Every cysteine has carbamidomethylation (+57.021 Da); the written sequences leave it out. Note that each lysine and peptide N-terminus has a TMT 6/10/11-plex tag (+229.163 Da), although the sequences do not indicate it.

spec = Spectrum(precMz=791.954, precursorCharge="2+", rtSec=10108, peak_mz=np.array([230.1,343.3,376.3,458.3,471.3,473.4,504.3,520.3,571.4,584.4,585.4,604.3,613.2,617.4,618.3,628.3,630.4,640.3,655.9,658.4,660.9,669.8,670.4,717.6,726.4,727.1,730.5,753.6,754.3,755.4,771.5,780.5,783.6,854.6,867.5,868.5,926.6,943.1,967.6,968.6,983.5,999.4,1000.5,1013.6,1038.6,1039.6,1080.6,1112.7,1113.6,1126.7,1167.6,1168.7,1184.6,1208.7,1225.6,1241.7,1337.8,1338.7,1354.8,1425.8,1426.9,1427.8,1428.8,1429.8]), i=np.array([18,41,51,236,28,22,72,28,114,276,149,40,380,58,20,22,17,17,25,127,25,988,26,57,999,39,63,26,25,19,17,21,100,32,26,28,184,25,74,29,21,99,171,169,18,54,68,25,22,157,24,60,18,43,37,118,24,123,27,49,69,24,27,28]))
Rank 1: GIALPANTAEGLLN
How sure: fairly high
Runners-up: nothing close
Modified residues: only the fixed ones
Chemical formula: C67[13C]4H120N17[15N]O22
Explained intensity: 11%
Bond coverage: 7 of 13
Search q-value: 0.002
Cleavage: one end was not made by the enzyme
Peak assignments: y7 (717.6), y10 (999.4), y11 (1112.7), b3 (471.3), b4 (584.4), b8 (967.6), b9 (1038.6), b10 (1167.6), b12 (1337.8), b8 M+1 (968.6), y11 M+1 (1113.6)

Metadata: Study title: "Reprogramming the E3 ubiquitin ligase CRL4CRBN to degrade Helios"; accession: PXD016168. Sample species: Homo sapiens. Conditions of this sample: run type: fraction series; strain: Jurkat; material: cells; health: T-cell acute lymphoblastic leukemia cell line; time: 4 hours; tmt channels: vehicle (DMSO) x3, ALV1 1 µM, ALV2 1 µM; fraction: 3. The enzyme used for digestion was trypsin. Setup: Orbitrap Fusion Lumos, CID. Fragment tolerance: 0.5 m/z.